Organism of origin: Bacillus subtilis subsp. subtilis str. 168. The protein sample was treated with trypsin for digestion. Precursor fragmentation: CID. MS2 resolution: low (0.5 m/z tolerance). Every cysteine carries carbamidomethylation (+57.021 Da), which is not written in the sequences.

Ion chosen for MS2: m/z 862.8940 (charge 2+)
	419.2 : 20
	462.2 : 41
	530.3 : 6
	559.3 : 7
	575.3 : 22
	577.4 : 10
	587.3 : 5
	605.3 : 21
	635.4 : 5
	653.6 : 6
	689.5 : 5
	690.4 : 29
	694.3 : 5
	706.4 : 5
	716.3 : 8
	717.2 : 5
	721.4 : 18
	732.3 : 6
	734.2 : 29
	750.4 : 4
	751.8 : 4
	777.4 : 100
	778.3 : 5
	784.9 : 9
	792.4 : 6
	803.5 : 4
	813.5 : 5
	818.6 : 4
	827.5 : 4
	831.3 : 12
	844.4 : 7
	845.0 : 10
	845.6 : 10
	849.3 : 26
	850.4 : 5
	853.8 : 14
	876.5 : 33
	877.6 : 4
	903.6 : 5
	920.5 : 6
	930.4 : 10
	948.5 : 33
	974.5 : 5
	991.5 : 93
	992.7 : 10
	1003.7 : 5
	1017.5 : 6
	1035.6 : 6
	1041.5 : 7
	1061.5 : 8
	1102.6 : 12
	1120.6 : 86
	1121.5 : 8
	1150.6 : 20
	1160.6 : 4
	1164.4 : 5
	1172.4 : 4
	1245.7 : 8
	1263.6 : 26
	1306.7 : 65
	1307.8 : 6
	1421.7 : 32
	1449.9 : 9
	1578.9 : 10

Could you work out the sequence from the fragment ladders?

The precursor has m/z 862.8940 and charge 2+, which gives a neutral mass of 1723.773 Da.

y ions, from the C-terminus, starting at water plus a proton (19.018):
y? 462.2: +443.2 = an open gap
y? 575.3: +113.1 = L/I
y? 690.4: +115.1 = D
y? 777.4: +87.0 = S
y? 876.5: +99.1 = V
y? 991.5: +115.0 = D
y? 1120.6: +129.1 = E
y? 1306.7: +186.1 = W
y? 1421.7: +115.0 = D
From the end of the y ladder to the whole peptide (MH+): 303.1 = a gap that fits F + R, or M(+15.99) + R (order open)

The b series goes from the N-terminus, and its starting value is a proton (1.007):
b? 419.2: +418.2 = an open gap
b? 605.3: +186.1 = W
b? 734.2: +128.9 = E
b? 849.3: +115.1 = D
b? 948.5: +99.2 = V
b? 1035.6: +87.1 = S
b? 1150.6: +115.0 = D
b? 1263.6: +113.0 = L/I
b? 1578.9: +315.3 = a gap that fits E + W (order open)
Step from the final b ion to the whole peptide (MH+ - H2O): 127.9 = K/Q

What the steps support is {303.1}DWEDVSDL{315.3}(K/Q); they leave the rest open. I and L are not distinguished.

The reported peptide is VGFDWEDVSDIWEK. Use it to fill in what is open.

303.1 = VGF (calculated 303.158)
315.3 = WE (calculated 315.122)
Its calculated mass is 1723.773 Da, and the precursor gives 1723.773.

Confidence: firm, 99%
Ion assignments: y6 = 777.4, y8 = 991.5, y9 = 1120.6, y10 = 1306.7, y3 = 462.2, b8 = 948.5, y7 = 876.5, y11 = 1421.7, y5 = 690.4, b6 = 734.2, b11 = 1263.6, b7 = 849.3, y4 = 575.3, b5 = 605.3, b4 = 419.2, b10 = 1150.6, precursor-18^2 = 853.8, y9-18 = 1102.6, b8-18 = 930.4, b13 = 1578.9, y8 M+1 = 992.7, a5 = 577.4, y12^2 = 784.9, b6-18 = 716.3, y9 M+1 = 1121.5, b11-18 = 1245.7, b9 = 1035.6, y10 M+1 = 1307.8, b9-18 = 1017.5, a8 = 920.5, b7 M+1 = 850.4, a6 = 706.4, y6 M+1 = 778.3, y8-17 = 974.5, b5-18 = 587.3, y13^2 = 813.5, b6-18 M+1 = 717.2, y7 M+1 = 877.6